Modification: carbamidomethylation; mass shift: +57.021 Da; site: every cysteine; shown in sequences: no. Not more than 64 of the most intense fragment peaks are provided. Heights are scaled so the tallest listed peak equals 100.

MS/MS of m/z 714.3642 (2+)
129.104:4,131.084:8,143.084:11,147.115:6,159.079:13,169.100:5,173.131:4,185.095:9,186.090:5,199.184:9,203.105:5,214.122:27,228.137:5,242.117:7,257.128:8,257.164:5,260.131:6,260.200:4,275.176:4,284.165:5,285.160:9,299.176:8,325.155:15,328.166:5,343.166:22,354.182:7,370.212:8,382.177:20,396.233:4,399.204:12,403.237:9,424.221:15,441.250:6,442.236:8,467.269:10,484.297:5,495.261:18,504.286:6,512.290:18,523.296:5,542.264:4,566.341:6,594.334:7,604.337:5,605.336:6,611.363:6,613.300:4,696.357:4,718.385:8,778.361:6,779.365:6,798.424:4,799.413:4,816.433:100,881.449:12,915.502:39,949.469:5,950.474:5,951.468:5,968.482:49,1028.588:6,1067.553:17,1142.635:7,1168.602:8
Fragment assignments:
147.115 → y(1)
260.200 → y(2)
604.337 → y(5)
718.385 → y(6)
881.449 → y(7)
968.482 → y(8)
1067.553 → y(9)
1168.602 → y(10)
159.079 → b(2)
260.131 → b(3)
129.104 → y(1)-18
950.474 → y(8)-18
242.117 → b(3)-18
343.166 → b(4)-18
442.236 → b(5)-18
131.084 → a(2)
Best match: SATTVSYNTNEIK
Assignment confidence: very high, 99%
Runners-up: none
Modifications: none
Elemental formula: C60H98N16O24
Monoisotopic mass: 1426.6940 Da
Precursor error: +13.9 ppm
Bonds covered: 9 of 12
Species: Brochothrix thermosphacta
Measured neutral mass: 1426.714 Da

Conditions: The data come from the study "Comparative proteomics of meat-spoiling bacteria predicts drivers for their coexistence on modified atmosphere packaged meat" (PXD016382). Recorded for this sample: material: bacterial cells; medium: meat simulation medium; time: exponential growth phase. enzyme=trypsin. Tandem mass spectra were obtained on Q Exactive HF-X by means of HCD fragmentation.